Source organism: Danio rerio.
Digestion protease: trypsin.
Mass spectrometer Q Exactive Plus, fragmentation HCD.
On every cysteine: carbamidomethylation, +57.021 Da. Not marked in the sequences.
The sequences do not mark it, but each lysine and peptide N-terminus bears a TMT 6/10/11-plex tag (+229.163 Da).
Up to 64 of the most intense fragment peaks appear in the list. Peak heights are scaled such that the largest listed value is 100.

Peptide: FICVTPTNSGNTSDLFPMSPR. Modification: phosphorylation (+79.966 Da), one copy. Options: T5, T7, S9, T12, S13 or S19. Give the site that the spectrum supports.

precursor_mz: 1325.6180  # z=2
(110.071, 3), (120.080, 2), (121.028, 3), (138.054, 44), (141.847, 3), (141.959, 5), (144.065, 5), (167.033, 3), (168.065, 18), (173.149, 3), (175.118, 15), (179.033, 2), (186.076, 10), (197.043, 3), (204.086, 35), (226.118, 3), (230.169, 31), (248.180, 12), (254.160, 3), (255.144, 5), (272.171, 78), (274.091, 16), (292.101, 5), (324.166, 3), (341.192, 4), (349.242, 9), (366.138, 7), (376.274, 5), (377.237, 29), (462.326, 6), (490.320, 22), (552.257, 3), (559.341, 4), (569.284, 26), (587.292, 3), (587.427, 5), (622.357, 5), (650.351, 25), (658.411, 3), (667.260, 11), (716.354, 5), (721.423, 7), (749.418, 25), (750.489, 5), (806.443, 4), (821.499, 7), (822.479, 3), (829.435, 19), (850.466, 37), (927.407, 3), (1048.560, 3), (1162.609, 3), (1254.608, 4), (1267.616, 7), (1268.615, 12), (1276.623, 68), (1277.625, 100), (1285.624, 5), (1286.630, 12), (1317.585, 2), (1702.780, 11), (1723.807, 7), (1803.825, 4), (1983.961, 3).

Position of the modification: S19. Written out: FICVTPTNSGNTSDLFPMS(ph)PR. S19, not S13, is consistent with y5 at 667.260, y7 at 927.407 and b14 at 1723.807. The assignment to S19 agrees with y5 at 667.260, y7 at 927.407 and b14 at 1723.807, while the assignment to T12 does not. Agreement with y5 at 667.260, y7 at 927.407 and b14 at 1723.807 is found for S19 but not for S9.

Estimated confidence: 0.99
Fragment matches:
m/z 120.080: imm F
m/z 175.118: y1
m/z 230.169: tag ion
m/z 254.160: y2-H2O
m/z 255.144: y2-NH3
m/z 272.171: y2
m/z 341.192: y3-H3PO4
m/z 349.242: a1
m/z 377.237: b1
m/z 462.326: a2
m/z 490.320: b2
m/z 569.284: y5-H3PO4
m/z 622.357: a3
m/z 650.351: b3
m/z 667.260: y5
m/z 716.354: y6-H3PO4
m/z 721.423: a4
m/z 749.418: b4
m/z 829.435: y7-H3PO4
m/z 850.466: b5
m/z 927.407: y7
m/z 1048.560: b7
m/z 1162.609: b8
m/z 1276.623: prec-H3PO4++
m/z 1702.780: y16-H3PO4
m/z 1723.807: b14
m/z 1803.825: y17-H3PO4
m/z 1983.961: b16